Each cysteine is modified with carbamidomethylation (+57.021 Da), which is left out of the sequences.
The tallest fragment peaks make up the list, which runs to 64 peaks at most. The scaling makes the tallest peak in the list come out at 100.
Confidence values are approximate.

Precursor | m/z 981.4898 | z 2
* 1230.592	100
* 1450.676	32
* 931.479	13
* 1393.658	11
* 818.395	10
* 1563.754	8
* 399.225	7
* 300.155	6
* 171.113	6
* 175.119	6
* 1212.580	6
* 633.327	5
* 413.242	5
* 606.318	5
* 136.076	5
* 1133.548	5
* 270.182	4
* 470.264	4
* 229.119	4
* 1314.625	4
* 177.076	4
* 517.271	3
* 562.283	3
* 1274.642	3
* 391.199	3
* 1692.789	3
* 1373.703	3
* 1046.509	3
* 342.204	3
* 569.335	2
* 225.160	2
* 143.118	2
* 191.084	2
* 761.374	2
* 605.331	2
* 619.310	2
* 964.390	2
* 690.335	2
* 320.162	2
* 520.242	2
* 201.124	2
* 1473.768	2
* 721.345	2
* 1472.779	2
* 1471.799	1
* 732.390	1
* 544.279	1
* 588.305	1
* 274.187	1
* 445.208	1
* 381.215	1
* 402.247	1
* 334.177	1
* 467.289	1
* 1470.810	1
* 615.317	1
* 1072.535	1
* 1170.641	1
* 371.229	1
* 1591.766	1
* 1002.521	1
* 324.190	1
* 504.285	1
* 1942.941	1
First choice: VAVELGYPSDIGAQCGAVR
ID confidence: secure
Could also be: none in contention
Chemical formula: C84H136N24O28S | Calculated monoisotopic mass: 1960.9677 Da | Precursor error: -1.3 ppm | Matched intensity: 78% | Bonds covered: 16 of 18 | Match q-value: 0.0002 | Taxon: Streptomyces rimosus
Annotated peaks:
* 1230.592	100 <y12>
* 1450.676	32 <y14>
* 931.479	13 <y9>
* 1393.658	11 <y13>
* 818.395	10 <y8>
* 1563.754	8 <y15>
* 399.225	7 <b4>
* 300.155	6 <int. AVE>
* 171.113	6 <b2>
* 175.119	6 <y1>
* 1212.580	6 <y12-H2O>
* 633.327	5 <n/a>
* 413.242	5 <int. AVEL>
* 606.318	5 <n/a>
* 136.076	5 <immonium Y>
* 1133.548	5 <y11>
* 270.182	4 <b3>
* 470.264	4 <n/a>
* 229.119	4 <int. VE>
* 1314.625	4 <n/a>
* 177.076	4 <n/a>
* 517.271	3 <n/a>
* 562.283	3 <y5>
* 1274.642	3 <n/a>
* 391.199	3 <n/a>
* 1692.789	3 <n/a>
* 1373.703	3 <n/a>
* 1046.509	3 <y10>
* 342.204	3 <int. VEL>
* 569.335	2 <b6>
* 225.160	2 <n/a>
* 143.118	2 <a2>
* 191.084	2 <n/a>
* 761.374	2 <y7>
* 605.331	2 <n/a>
* 619.310	2 <n/a>
* 964.390	2 <n/a>
* 690.335	2 <y6>
* 320.162	2 <n/a>
* 520.242	2 <n/a>
* 201.124	2 <int. VE-CO>
* 1473.768	2 <n/a>
* 721.345	2 <n/a>
* 1472.779	2 <n/a>
* 1471.799	1 <n/a>
* 732.390	1 <b7>
* 544.279	1 <n/a>
* 588.305	1 <n/a>
* 274.187	1 <y2>
* 445.208	1 <n/a>
* 381.215	1 <b4-H2O>
* 402.247	1 <y4>
* 334.177	1 <int. LGY>
* 467.289	1 <n/a>
* 1470.810	1 <n/a>
* 615.317	1 <n/a>
* 1072.535	1 <n/a>
* 1170.641	1 <n/a>
* 371.229	1 <a4>
* 1591.766	1 <n/a>
* 1002.521	1 <n/a>
* 324.190	1 <int. VEL-H2O>
* 504.285	1 <n/a>
* 1942.941	1 <n/a>

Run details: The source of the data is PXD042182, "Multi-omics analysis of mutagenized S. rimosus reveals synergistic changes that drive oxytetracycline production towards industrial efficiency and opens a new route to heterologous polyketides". Derived from Streptomyces rimosus subsp. rimosus. The sample: material: cells. Enzyme: trypsin. The data come from Q Exactive HF. Multiply charged fragments may be listed at their singly charged m/z, since the data were charge-deconvoluted.